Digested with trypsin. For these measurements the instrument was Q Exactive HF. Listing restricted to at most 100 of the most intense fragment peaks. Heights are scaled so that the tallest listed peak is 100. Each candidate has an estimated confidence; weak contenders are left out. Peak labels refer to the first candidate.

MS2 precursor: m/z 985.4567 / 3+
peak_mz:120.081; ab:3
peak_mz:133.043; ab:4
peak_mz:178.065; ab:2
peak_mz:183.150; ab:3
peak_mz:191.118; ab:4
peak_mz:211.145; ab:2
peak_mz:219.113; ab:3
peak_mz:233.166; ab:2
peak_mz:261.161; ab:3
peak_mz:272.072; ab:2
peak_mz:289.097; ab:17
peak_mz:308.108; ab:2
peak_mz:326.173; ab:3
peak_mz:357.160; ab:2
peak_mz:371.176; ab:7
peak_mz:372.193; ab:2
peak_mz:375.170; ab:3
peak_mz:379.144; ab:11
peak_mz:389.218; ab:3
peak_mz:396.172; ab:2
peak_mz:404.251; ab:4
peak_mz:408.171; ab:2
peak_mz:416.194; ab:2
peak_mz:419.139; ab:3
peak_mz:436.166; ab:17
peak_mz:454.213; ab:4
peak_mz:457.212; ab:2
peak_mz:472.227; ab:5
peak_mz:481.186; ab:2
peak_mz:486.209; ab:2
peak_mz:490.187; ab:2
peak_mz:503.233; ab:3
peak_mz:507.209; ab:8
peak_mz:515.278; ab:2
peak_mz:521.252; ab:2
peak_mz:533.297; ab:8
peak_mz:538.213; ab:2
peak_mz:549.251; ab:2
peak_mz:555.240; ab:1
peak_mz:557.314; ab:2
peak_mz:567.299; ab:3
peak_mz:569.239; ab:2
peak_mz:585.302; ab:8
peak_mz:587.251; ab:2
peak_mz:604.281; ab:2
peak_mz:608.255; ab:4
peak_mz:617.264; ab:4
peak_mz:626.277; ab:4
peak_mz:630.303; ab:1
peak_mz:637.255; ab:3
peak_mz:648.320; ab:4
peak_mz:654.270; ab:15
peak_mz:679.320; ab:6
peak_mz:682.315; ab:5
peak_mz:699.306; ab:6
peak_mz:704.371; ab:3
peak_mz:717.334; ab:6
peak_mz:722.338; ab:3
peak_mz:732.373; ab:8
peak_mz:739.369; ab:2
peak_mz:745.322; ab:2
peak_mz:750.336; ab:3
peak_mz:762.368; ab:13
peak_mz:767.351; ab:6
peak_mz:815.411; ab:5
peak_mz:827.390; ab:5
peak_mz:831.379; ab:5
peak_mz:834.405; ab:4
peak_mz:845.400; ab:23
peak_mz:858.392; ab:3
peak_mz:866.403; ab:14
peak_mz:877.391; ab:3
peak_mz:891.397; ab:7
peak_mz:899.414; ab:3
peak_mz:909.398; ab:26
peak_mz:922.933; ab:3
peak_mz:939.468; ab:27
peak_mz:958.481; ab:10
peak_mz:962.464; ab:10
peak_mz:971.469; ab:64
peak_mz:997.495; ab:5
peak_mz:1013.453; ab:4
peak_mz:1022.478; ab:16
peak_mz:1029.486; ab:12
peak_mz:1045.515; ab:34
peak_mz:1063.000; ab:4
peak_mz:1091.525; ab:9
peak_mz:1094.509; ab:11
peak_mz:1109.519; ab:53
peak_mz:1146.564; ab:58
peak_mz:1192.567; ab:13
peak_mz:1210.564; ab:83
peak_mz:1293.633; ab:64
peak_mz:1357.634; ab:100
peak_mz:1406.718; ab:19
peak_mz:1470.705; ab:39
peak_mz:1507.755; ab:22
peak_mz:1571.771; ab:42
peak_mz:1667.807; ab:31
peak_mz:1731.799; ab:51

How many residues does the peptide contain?
It contains 24 residues.

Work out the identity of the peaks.
404.251 = y3 +KEK; 533.297 = y4 +E; 648.320 = y5 +D; 762.368 = y6 +N; 909.398 = y7 +M[Oxidation]; 1022.478 = y8 +I; 1109.519 = y9 +S; 1210.564 = y10 +T; 1357.634 = y11 +F; 679.320 = y11^2+; 1470.705 = y12 +L; 1571.771 = y13 +T; 1731.799 = y14 +C[Carbamidomethyl]; 866.403 = y14^2+; 922.933 = y15^2+ +I; 971.469 = y16^2+ +P; 1094.509 = y18^2+ +MD; 219.113 = b2 +AF; 379.144 = b3 +C[Carbamidomethyl]; 507.209 = b4 +Q; 654.270 = b5 +F; 767.351 = b6 +I; 515.278 = y4-18; 630.303 = y5-18; 845.400 = y7-64; 891.397 = y7-18; 958.481 = y8-64; 503.233 = y8-17^2+; 1045.515 = y9-64; 1146.564 = y10-64; 1192.567 = y10-18; 1293.633 = y11-64; 1406.718 = y12-64; 1667.807 = y14-64; 834.405 = y14-64^2+; 939.468 = y16-64^2+; 962.464 = y16-18^2+; 637.255 = b5-17; 750.336 = b6-17; 191.118 = a2; 626.277 = a5; 183.150 = int PI-28; 211.145 = int PI; 233.166 = int FI-28; 261.161 = int FI; 289.097 = int C[Carbamidomethyl]Q; 308.108 = int FC[Carbamidomethyl]; 326.173 = int DPI; 357.160 = int IC[Carbamidomethyl]T-18; 371.176 = int PIC[Carbamidomethyl]; 375.170 = int IC[Carbamidomethyl]T; 389.218 = int QFI; 436.166 = int FC[Carbamidomethyl]Q; 457.212 = int IMDP; 472.227 = int PIC[Carbamidomethyl]T; 549.251 = int C[Carbamidomethyl]QFI; 732.373 = int PIC[Carbamidomethyl]TLF; 120.081 = immonium F; 133.043 = immonium C(cam)

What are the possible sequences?
- AFC[Carbamidomethyl]QFIMDPIC[Carbamidomethyl]TLFTSIM[Oxidation]NDEKEK - 0.99

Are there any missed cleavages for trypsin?
Missed cleavages: 1; C-terminal to K22.

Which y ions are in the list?
y3, y4, y5, y6, y7, y8, y9, y10, y11, y12, y13, y14, y15, y16 and y18.

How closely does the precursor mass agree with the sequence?
The calculated m/z equals 985.4529; accordingly, the error equals +3.8 ppm.

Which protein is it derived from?
Elongation factor 2, putative (BN1205_043820, B6KID3, Toxoplasma gondii), residues 262 to 285.